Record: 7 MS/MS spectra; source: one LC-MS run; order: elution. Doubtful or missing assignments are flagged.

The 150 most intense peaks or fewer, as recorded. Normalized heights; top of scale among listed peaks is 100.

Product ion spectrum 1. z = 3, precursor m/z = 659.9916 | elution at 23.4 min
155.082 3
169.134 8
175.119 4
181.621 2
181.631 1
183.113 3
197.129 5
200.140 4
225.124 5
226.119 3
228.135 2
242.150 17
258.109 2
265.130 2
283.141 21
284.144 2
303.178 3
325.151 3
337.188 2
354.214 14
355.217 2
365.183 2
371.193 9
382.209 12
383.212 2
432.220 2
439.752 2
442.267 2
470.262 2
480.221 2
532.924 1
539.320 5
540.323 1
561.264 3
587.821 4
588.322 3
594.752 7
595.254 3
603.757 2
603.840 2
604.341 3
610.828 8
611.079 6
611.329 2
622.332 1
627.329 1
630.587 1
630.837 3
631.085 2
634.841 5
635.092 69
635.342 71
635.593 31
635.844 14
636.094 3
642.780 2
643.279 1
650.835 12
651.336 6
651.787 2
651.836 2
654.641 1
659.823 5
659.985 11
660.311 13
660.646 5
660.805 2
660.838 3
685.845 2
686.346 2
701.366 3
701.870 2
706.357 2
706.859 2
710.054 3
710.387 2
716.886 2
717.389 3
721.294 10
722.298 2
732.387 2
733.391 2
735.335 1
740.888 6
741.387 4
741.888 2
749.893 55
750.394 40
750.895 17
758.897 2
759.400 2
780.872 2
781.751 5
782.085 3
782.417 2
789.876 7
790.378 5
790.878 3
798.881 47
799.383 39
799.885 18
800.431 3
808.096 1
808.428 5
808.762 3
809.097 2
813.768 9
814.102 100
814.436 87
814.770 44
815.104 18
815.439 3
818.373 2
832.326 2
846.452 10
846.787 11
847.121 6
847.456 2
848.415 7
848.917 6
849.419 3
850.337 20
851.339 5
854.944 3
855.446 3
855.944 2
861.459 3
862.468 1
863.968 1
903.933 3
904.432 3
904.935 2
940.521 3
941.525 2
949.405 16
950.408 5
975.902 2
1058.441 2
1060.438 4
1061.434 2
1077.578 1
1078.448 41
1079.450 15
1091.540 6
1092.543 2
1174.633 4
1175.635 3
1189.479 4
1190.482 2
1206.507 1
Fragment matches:
442.267: y4
539.320: y5 +P
940.521: y9
1077.578: y10 +H
1174.633: y11 +P
587.821: y11++
798.881: y15++
848.415: y16++ +V
155.082: b2 +GP
283.141: b3 +Q
382.209: b4 +V
622.332: y12-H3PO4++
650.835: y13-H3PO4++
701.366: y14-H3PO4++
749.893: y15-H3PO4++
789.876: y15-H2O++
903.933: y17-NH3++
265.130: b3-H2O
365.183: b4-NH3
706.357: b8-H3PO4
354.214: a4
627.329: parent-H3PO4+++
659.985: parent+++
480.221: internal PHGST
284.144: b3 isotope
355.217: a4 isotope
383.212: b4 isotope
540.323: y5 isotope
588.322: y11++ isotope
651.336: y13-H3PO4++ isotope
651.836: y13-H3PO4++ 2nd isotope
701.870: y14-H3PO4++ isotope
750.394: y15-H3PO4++ isotope
750.895: y15-H3PO4++ 2nd isotope
790.378: y15-H2O++ isotope
790.878: y15-H2O++ 2nd isotope
799.383: y15++ isotope
799.885: y15++ 2nd isotope
848.917: y16++ isotope
849.419: y16++ 2nd isotope
904.432: y17-NH3++ isotope
904.935: y17-NH3++ 2nd isotope
941.525: y9 isotope
1175.635: y11 isotope
Proposed peptide: GPQVPTGS[Phospho]PHGSTRPPPTK (very strong, 99%)

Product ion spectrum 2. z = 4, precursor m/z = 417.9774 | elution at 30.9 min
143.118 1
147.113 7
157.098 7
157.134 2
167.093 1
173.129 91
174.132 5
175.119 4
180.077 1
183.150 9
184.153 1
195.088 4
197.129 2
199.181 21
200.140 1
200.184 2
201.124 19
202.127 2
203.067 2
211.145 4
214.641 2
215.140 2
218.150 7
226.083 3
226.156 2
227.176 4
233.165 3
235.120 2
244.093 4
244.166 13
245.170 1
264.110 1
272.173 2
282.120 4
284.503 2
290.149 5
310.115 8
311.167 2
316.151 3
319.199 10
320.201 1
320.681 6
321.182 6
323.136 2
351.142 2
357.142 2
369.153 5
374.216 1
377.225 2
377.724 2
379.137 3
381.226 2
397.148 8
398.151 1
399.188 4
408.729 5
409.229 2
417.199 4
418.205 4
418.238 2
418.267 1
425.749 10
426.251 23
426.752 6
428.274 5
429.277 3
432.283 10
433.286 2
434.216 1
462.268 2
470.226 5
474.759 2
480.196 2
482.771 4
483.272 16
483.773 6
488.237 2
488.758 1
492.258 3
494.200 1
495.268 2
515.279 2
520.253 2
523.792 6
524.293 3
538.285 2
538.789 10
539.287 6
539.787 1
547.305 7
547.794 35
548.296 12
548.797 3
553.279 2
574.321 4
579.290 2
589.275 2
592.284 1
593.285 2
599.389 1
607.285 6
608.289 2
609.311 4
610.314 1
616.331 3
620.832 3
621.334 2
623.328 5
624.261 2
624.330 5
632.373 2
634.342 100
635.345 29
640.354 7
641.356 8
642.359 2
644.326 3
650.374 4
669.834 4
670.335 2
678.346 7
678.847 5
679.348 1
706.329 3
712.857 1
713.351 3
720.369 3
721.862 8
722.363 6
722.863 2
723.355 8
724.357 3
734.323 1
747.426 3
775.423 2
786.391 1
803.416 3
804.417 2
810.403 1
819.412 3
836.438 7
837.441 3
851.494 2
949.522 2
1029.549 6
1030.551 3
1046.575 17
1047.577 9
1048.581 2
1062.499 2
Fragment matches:
147.113: y1 +K
244.166: y2 +P
381.226: y3 +H
495.268: y4 +N
609.311: y5 +N
723.355: y6 +N
836.438: y7 +L
949.522: y8 +I
1046.575: y9 +P
523.792: y9++
620.832: y11++ +GH
678.346: y12++ +N[Deamidated]
721.862: y13++ +S
227.176: b2 +LL
720.369: b7
226.156: y2-H2O
592.284: y5-NH3
706.329: y6-NH3
819.412: y7-NH3
1029.549: y9-NH3
515.279: y9-NH3++
669.834: y12-NH3++
712.857: y13-H2O++
713.351: y13-NH3++
199.181: a2
200.184: a2 isotope
245.170: y2 isotope
524.293: y9++ isotope
610.314: y5 isotope
621.334: y11++ isotope
670.335: y12-NH3++ isotope
678.847: y12++ isotope
679.348: y12++ 2nd isotope
722.363: y13++ isotope
722.863: y13++ 2nd isotope
724.357: y6 isotope
837.441: y7 isotope
1030.551: y9-NH3 isotope
1047.577: y9 isotope
1048.581: y9 2nd isotope
Proposed peptide: LLSN[Deamidated]GHPILNNNHPK (very strong, 98%)

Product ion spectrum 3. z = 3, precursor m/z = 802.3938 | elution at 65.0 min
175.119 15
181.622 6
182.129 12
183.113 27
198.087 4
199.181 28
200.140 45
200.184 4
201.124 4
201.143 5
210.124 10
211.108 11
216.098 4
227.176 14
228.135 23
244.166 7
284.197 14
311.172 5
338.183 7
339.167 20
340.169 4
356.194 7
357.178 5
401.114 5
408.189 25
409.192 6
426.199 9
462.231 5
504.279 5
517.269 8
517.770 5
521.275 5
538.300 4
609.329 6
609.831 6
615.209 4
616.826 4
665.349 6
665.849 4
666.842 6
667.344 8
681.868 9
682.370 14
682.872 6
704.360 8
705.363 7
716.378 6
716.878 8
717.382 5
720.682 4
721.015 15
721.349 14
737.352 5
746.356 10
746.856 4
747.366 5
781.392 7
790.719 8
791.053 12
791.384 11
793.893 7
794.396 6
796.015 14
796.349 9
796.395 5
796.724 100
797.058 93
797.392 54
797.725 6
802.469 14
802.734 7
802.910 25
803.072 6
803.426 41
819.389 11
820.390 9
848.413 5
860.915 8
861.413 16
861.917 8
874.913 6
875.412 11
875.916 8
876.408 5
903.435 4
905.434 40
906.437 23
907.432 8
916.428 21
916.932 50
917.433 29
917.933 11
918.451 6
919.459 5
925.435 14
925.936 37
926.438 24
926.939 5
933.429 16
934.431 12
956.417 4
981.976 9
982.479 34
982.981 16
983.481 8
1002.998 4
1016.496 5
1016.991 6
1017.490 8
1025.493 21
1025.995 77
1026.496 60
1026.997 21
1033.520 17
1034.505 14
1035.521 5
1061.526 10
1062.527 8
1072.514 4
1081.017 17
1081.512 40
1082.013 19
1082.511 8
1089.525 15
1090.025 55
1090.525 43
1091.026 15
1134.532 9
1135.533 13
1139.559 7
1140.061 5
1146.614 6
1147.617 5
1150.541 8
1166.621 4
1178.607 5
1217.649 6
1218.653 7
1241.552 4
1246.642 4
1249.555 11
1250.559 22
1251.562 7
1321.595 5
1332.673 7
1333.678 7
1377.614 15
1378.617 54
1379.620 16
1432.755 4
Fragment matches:
175.119: y1 +R
504.279: y4 +SLE
848.413: y7 +TNE
905.434: y8 +G
1033.520: y9 +K
517.269: y9++
1146.614: y10 +L
1217.649: y11 +A
609.329: y11++
1332.673: y12 +D
666.842: y12++
716.378: y13++ +V
860.915: y15++ +C[Carbamidomethyl]E
925.435: y16++ +T[Formyl]
981.976: y17++ +L
1025.493: y18++ +S
1089.525: y19++ +Q
228.135: b2 +QV
356.194: b3 +Q
1016.496: y9-NH3
916.428: y16-H2O++
1081.017: y19-NH3++
210.124: b2-H2O
211.108: b2-NH3
338.183: b3-H2O
339.167: b3-NH3
426.199: b4-NH3
538.300: b5-H2O
667.344: b6-H2O
956.417: b8-H2O
1241.552: b11-H2O
200.140: a2
796.395: parent-H2O+++
796.724: parent-NH3+++
201.143: a2 isotope
340.169: b3-NH3 isotope
517.770: y9++ isotope
609.831: y11++ isotope
716.878: y13++ isotope
717.382: y13++ 2nd isotope
797.058: parent-NH3+++ isotope
797.392: parent-NH3+++ 2nd isotope
797.725: parent-NH3+++ 3rd isotope
906.437: y8 isotope
907.432: y8 2nd isotope
1081.512: y19-NH3++ isotope
1082.013: y19-NH3++ 2nd isotope
1082.511: y19-NH3++ 3rd isotope
1147.617: y10 isotope
1218.653: y11 isotope
1333.678: y12 isotope
Proposed peptide: QVQSLT[Formyl]C[Carbamidomethyl]EVDALKGTNESLER (strong, 90%)

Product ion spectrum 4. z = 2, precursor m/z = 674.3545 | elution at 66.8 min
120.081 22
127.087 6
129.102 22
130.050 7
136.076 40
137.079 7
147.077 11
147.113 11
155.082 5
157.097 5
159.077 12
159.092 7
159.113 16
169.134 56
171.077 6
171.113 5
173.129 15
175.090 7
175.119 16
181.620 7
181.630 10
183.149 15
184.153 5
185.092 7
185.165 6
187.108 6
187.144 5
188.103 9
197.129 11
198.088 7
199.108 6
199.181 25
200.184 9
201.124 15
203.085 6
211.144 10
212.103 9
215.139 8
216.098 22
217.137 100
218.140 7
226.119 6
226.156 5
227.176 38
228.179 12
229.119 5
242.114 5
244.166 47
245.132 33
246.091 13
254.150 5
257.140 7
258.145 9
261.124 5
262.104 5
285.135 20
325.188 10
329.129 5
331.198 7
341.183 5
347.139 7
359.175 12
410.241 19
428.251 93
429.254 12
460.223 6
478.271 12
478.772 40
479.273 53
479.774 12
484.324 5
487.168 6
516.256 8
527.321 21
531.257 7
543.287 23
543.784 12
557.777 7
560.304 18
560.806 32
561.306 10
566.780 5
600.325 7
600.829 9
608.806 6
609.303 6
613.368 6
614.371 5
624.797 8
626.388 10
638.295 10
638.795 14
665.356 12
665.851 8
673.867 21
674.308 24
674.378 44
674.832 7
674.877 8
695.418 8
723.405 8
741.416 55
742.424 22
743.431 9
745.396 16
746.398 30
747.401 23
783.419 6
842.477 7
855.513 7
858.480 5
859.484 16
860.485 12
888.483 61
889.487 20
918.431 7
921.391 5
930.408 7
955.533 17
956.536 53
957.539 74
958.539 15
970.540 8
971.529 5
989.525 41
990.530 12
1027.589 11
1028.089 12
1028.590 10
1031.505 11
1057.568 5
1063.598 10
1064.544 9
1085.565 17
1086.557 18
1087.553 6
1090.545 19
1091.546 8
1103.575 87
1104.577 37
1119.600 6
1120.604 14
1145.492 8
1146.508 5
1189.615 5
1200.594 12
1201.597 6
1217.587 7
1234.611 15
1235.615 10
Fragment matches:
147.113: y1 +K
244.166: y2 +P
331.198: y3 +S
428.251: y4 +P
527.321: y5 +V
626.388: y6 +V
741.416: y7 +S[Formyl]
888.483: y8 +F
989.525: y9 +T
1103.575: y10 +N
1234.611: y11 +M
245.132: b2 +IM
359.175: b3 +N
460.223: b4 +T
129.102: y1-H2O
226.156: y2-H2O
410.241: y4-H2O
723.405: y7-H2O
971.529: y9-H2O
1085.565: y10-H2O
1086.557: y10-NH3
543.287: y10-H2O++
1217.587: y11-NH3
608.806: y11-H2O++
609.303: y11-NH3++
217.137: a2
329.129: internal MNT-H2O
347.139: internal MNT
120.081: F immonium
218.140: a2 isotope
429.254: y4 isotope
543.784: y10-H2O++ isotope
742.424: y7 isotope
743.431: y7 2nd isotope
889.487: y8 isotope
990.530: y9 isotope
1087.553: y10-NH3 isotope
1104.577: y10 isotope
1235.615: y11 isotope
Proposed peptide: IMNTFS[Formyl]VVPSPK (strong, 90%)

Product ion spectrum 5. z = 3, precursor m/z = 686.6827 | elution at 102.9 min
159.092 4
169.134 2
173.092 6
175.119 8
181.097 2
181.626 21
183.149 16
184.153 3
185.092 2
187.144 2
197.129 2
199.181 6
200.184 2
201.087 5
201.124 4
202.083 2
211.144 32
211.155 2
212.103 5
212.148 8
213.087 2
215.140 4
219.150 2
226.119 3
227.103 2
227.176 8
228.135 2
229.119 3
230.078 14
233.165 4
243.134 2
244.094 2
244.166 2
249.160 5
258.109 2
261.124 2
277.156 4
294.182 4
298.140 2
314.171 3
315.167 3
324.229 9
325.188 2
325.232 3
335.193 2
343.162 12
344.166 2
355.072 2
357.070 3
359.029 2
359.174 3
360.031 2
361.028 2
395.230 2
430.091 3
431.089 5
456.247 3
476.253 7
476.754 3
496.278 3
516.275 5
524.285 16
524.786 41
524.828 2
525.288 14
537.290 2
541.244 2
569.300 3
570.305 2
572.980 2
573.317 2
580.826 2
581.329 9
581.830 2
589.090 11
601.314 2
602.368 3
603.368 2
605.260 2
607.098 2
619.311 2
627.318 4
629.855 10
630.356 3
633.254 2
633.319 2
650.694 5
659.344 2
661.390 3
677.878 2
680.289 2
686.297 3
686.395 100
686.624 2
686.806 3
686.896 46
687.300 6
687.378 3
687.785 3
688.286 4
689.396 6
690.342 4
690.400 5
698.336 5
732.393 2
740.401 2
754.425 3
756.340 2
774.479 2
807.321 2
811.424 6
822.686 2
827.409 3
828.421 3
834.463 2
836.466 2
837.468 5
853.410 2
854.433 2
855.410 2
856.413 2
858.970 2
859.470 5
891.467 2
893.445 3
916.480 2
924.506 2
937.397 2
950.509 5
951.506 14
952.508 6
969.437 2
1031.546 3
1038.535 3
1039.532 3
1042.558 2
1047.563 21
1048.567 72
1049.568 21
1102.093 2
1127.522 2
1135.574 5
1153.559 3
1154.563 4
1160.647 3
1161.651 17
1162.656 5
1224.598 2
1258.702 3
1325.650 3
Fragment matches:
294.182: y2 +FK
395.230: y3 +T
496.278: y4 +T
627.318: y5 +M
740.401: y6 +I
951.506: y8 +PN
476.253: y8++
1038.535: y9 +S
1153.559: y10 +D
1224.598: y11 +A
1325.650: y12 +T
230.078: b2 +DN
343.162: b3 +I
456.247: b4 +I
619.311: b5 +Y
732.393: b6 +L
277.156: y2-NH3
202.083: a2
315.167: a3
344.166: b3 isotope
476.754: y8++ isotope
952.508: y8 isotope
1039.532: y9 isotope
1154.563: y10 isotope
Proposed peptide: DNIIYLTADSPNIMTTFK via the M+1 peak (strong, 90%)

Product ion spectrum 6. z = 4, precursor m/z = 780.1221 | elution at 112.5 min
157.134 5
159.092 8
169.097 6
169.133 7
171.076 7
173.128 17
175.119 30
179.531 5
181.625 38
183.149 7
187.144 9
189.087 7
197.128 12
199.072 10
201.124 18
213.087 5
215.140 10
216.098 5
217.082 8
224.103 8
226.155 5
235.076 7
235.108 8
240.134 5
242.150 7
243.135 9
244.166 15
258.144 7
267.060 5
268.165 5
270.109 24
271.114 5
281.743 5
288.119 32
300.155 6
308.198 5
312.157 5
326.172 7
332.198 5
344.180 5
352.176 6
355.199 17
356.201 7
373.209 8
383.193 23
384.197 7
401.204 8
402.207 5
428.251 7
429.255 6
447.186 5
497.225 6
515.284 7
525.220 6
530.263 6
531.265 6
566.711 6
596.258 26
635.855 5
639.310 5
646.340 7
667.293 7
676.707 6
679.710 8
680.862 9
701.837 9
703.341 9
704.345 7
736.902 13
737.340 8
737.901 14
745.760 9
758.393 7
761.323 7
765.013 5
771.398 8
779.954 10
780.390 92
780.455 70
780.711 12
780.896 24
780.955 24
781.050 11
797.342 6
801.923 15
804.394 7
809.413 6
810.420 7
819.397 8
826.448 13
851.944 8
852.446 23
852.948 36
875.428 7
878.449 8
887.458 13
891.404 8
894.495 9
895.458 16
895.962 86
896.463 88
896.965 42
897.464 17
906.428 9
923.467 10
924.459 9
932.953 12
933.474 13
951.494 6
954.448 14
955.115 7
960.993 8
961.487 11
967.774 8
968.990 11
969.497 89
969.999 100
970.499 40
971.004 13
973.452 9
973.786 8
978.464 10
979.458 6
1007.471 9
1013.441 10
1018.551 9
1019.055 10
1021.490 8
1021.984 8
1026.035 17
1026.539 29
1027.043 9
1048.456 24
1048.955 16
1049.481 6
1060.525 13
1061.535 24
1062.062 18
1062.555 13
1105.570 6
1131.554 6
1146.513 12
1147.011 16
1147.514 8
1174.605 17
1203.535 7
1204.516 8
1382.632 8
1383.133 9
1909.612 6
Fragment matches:
703.341: y6
352.176: y6++
804.394: y7 +T
978.464: y9 +SS
891.404: y15++
1048.456: y18++ +ANE
1146.513: y20++ +PV
1203.535: y21++ +N
201.124: b2 +VT
258.144: b3 +G
355.199: b4 +P
826.448: b8
428.251: y4-H2O
240.134: b3-H2O
809.413: b8-NH3
173.128: a2
356.201: b4 isotope
704.345: y6 isotope
979.458: y9 isotope
1048.955: y18++ isotope
1147.011: y20++ isotope
1147.514: y20++ 2nd isotope
Proposed peptide: VTGPPIFNPVANEVYLNFESSTPC[Carbamidomethyl]LADK with a calcium ion in place of two protons (+37.947 Da) (unlocalised) (weak, 40%) / anything else (weak, 60%)

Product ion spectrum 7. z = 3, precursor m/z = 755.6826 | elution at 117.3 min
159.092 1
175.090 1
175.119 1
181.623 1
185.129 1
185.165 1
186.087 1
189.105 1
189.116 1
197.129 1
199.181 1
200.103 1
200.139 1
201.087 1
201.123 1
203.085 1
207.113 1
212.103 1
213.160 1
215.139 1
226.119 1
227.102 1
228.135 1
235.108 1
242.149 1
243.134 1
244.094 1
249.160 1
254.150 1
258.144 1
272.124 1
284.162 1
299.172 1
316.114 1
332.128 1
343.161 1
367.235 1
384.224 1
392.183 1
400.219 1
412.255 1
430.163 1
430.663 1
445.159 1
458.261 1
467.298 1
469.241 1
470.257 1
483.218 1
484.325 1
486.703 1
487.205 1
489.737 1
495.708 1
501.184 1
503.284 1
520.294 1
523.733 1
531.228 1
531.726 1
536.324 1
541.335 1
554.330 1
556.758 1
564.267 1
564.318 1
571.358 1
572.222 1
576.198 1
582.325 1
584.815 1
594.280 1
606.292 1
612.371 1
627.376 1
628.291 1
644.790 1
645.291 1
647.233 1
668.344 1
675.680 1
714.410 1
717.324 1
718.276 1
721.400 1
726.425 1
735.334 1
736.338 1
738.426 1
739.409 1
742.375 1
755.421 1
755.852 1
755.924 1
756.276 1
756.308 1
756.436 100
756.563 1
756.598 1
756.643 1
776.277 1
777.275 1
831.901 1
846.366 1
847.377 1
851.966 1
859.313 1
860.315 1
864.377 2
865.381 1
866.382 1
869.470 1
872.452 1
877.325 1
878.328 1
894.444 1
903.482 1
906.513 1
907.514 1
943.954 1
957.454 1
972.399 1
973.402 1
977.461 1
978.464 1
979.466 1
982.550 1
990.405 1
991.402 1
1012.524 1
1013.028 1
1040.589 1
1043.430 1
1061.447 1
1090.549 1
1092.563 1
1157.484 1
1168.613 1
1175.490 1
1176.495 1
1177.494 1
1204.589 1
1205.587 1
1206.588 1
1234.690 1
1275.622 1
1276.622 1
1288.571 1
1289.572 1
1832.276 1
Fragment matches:
503.284: y5
606.292: y6 +C
735.334: y7 +E
864.377: y8 +E
977.461: y9 +I
1090.549: y10 +L
1204.589: y11 +N
1275.622: y12 +A
203.085: b2 +MA
332.128: b3 +E
576.198: b5 +DE
647.233: b6 +A
776.277: b7 +E
877.325: b8 +T
990.405: b9 +I
1061.447: b10 +A
1175.490: b11 +N
1288.571: b12 +L
258.144: y2-H2O
717.324: y7-H2O
846.366: y8-H2O
594.280: y11-NH3++
859.313: b8-H2O
972.399: b9-H2O
1043.430: b10-H2O
1157.484: b11-H2O
175.090: a2
185.129: internal IA
186.087: internal AN
197.129: internal TI-H2O
200.139: internal NL-CO
201.087: internal AE
215.139: internal TI
228.135: internal NL
243.134: internal IE
299.172: internal IAN
316.114: internal AED
400.219: internal TIAN
412.255: internal IANL
445.159: internal AEDE
470.257: internal NLIE
736.338: y7 isotope
777.275: b7 isotope
860.315: b8-H2O isotope
865.381: y8 isotope
866.382: y8 2nd isotope
878.328: b8 isotope
973.402: b9-H2O isotope
978.464: y9 isotope
979.466: y9 2nd isotope
991.402: b9 isotope
1176.495: b11 isotope
1177.494: b11 2nd isotope
1205.587: y11 isotope
1206.588: y11 2nd isotope
1276.622: y12 isotope
1289.572: b12 isotope
Proposed peptide: MAEDEAETIANLIEECGGLEK (very strong, 99%)

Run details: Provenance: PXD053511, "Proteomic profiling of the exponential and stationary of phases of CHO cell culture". Material from Cricetulus griseus was analysed. The digest was prepared with trypsin. Instrument and fragmentation method: Orbitrap Eclipse, HCD.